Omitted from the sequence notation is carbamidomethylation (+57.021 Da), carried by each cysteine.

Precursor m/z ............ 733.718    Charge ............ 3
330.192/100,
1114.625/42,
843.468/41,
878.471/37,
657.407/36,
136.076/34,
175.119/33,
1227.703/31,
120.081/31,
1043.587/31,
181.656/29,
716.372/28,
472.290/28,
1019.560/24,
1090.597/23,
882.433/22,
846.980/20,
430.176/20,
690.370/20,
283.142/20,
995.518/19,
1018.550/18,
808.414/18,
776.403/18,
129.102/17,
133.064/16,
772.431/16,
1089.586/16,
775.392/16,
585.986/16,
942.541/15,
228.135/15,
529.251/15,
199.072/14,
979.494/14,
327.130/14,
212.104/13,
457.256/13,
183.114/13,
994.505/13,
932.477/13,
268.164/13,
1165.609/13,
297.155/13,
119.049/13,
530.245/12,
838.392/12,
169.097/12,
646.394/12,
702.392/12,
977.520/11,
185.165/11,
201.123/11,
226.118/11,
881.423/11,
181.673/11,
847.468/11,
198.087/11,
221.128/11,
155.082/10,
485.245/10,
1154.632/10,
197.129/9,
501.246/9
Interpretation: AGVSEPNAM(ox)VLATVADGKPVTR - 99%
Formula: C93H159N27O32S
Monoisotopic mass: 2198.1365 Da
Share of listed intensity explained: 32%
Bond coverage: 11 of 21
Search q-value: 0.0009
Source protein: Pyridoxine 5'-phosphate oxidase (pdxH, P9WIJ1)
Residues: 55-76
Species: Mycobacterium tuberculosis
Observed mass: 2198.132 Da
Fragment ions: 1114.625 y11 | 843.468 y8 | 878.471 y17^2 | 657.407 y6 | 175.119 y1 | 1227.703 y12 | 1043.587 y10 | 472.290 y4 | 430.176 internal PNAM(ox) | 283.142 internal PNA | 772.431 y7 | 942.541 y9 | 228.135 b3 | 297.155 b4-H2O | 977.520 y19-H2O^2

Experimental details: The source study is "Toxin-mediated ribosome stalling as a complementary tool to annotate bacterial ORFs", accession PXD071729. organism=Mycobacterium tuberculosis H37Rv. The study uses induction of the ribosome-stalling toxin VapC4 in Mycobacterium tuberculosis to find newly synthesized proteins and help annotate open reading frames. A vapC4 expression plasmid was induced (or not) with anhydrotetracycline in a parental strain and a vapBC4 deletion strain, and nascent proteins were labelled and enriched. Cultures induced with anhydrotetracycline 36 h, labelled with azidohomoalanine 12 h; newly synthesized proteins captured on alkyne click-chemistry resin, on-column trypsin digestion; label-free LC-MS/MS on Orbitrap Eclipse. Proteins were proteolysed with trypsin. Mass spectrometer used: Orbitrap Eclipse.